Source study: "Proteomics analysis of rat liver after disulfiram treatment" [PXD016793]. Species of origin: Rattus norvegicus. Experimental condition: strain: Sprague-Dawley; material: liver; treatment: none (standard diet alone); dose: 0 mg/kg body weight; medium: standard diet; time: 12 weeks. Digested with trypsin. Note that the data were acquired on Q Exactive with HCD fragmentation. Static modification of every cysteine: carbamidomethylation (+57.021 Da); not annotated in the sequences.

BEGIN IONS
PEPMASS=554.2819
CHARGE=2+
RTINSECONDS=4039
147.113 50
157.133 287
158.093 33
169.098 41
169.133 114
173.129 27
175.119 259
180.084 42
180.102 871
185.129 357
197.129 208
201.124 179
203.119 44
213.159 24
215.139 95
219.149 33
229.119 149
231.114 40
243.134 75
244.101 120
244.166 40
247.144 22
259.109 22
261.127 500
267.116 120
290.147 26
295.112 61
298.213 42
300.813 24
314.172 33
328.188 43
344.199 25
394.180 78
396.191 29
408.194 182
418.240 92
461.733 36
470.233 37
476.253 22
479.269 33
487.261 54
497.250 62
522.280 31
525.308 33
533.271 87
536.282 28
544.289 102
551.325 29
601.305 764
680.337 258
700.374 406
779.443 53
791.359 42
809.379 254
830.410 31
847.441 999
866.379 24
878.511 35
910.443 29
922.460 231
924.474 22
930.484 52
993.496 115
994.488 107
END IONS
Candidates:
- IM(ox)FVGGPNTR [0.90]
Modifications: oxidation on M2
Formula: C48H78N14O14S
Precursor error: -4.5 ppm
Intensity explained: 47%
Bonds covered: 6 of 9
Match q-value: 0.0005
Protein's organism: Rattus norvegicus
Annotation: 158.093 (y1-NH3+), 175.119 (y1+), 197.129 (b2-CH4SO+), 219.149 (internal FV-CO), 247.144 (internal FV), 261.127 (b2+), 267.116 (internal M(ox)F-CO), 295.112 (internal M(ox)F), 344.199 (b3-CH4SO+), 394.180 (internal M(ox)FV), 408.194 (b3+), 470.233 (y4-NH3+), 487.261 (y4+), 544.289 (y5+), 601.305 (y6+), 700.374 (y7+), 830.410 (y8-NH3+), 847.441 (y8+), 930.484 (y9-CH4SO+)